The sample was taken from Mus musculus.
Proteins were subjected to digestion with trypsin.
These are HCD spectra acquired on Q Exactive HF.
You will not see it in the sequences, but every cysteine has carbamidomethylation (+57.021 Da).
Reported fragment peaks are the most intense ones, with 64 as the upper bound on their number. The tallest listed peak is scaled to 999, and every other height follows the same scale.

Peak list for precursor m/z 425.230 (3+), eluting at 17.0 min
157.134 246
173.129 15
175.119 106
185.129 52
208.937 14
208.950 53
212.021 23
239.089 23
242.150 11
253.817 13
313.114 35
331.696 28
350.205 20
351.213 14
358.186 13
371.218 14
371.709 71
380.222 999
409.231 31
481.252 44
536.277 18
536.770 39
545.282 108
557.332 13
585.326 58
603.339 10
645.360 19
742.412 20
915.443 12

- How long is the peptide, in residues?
  11 residues long.

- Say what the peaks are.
  175.12 -> y1, 409.23 -> y3, 331.70 -> y5^2, 380.22 -> y6^2, 481.25 -> y8^2, 545.28 -> y9^2, 185.13 -> b2, 645.36 -> y5-17, 742.41 -> y6-17, 371.71 -> y6-17^2, 536.28 -> y9-18^2, 536.77 -> y9-17^2, 157.13 -> a2, 242.15 -> int(LQ), 351.21 -> int(PPR), 585.33 -> int(PPRPH)

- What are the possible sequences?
  ALQSDPPRPHR, almost certain, 99%

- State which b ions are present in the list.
  b2.

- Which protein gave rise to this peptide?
  Amyloid beta precursor like protein 2 (Aplp2, Q06335), residues 422 to 432 (shared; other genes: 1).

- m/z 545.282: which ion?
  m/z: 545.282 | Ion: y9^2 | Description: the last 9 residues (QSDPPRPHR), charge 2+